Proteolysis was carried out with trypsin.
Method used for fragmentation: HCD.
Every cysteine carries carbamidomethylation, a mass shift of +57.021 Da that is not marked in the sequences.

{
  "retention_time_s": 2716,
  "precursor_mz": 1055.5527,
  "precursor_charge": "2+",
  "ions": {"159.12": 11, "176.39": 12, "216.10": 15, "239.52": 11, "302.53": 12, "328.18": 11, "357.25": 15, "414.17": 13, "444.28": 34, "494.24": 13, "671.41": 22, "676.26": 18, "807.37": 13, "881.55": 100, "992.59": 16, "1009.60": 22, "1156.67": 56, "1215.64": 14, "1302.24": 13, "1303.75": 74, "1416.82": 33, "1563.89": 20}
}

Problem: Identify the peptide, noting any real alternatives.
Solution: TNSEDFLFFQPINISPIK
How sure: 0.99

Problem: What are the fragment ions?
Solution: 216.10 [b2+], 357.25 [y3+], 414.17 [b4-H2O+], 444.28 [y4+], 671.41 [y6+], 676.26 [b6-H2O+], 881.55 [y8+], 992.59 [y9-NH3+], 1009.60 [y9+], 1156.67 [y10+], 1303.75 [y11+], 1416.82 [y12+], 1563.89 [y13+]

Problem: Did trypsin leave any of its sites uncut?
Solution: The peptide contains none.